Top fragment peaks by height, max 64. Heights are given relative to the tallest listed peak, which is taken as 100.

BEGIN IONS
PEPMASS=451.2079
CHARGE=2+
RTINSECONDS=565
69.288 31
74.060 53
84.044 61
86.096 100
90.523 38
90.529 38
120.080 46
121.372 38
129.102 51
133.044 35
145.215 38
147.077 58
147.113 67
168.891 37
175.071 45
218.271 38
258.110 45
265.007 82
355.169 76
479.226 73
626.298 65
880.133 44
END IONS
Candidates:
* SSTFTC[+57.0215]AK (99%)
Elemental formula: C37H60N10O14S
Precursor error: +0.1 ppm
Matched intensity: 53%
Measured neutral mass: 900.401 Da
Stretches of unproven order: T5-A7
Fragment matches: 147.113 y1, 479.226 y4, 626.298 y5, 175.071 b2, 129.102 y1-H2O, 355.169 y6-H2O²⁺, 258.110 b3-H2O, 147.077 a2, 74.060 immonium T, 120.080 immonium F, 133.044 immonium C(cam)

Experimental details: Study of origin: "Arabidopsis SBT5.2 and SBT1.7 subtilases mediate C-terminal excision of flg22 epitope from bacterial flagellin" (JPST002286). Recorded for this sample: organism: Arabidopsis thaliana; strain: Columbia; material: native 2D gel piece of submerged culture medium; genotype: wild type; medium: B5 liquid medium with 1% sucrose; extract: in-gel Lys-C/trypsin digest; in-gel activity: highest active spot. The protein sample was treated with trypsin for digestion. Instrument and fragmentation method: Q Exactive, HCD.